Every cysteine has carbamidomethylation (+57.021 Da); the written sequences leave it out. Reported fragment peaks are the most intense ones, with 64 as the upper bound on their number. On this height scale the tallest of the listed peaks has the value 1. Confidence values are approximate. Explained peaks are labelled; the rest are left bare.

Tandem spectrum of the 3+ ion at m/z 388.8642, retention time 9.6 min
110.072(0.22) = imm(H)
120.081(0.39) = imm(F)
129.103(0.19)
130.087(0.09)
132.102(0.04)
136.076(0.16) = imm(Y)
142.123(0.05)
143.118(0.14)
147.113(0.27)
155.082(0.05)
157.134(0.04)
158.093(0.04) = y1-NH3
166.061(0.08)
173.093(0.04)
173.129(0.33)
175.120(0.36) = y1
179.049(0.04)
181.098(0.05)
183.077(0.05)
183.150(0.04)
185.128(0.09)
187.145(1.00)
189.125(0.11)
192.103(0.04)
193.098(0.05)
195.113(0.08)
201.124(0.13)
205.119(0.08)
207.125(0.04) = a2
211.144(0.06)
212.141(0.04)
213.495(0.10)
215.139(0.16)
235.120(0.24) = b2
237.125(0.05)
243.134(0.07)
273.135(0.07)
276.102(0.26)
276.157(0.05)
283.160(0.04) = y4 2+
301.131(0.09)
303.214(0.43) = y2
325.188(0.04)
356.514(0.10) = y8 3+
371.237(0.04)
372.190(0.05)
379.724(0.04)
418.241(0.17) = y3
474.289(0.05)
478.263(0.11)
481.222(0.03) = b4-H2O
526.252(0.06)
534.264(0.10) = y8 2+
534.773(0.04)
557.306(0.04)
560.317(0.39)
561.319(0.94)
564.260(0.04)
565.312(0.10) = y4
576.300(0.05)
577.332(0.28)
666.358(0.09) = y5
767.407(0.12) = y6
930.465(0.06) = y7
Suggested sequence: PHYTTFDKR, 0.99
PTMs: none; Calculated monoisotopic mass: 1163.5724 Da; Mass error: -1.4 ppm; Matched intensity: 30%; Bonds covered: 8 of 8; Measured neutral mass: 1163.571 Da; Termini: one end was not made by the enzyme; Residues the ladder does not order: none

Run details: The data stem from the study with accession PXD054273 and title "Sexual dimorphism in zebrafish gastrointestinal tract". Source organism: Danio rerio. Protein cleavage by trypsin. Tandem mass spectra were obtained on Q Exactive HF by means of HCD fragmentation.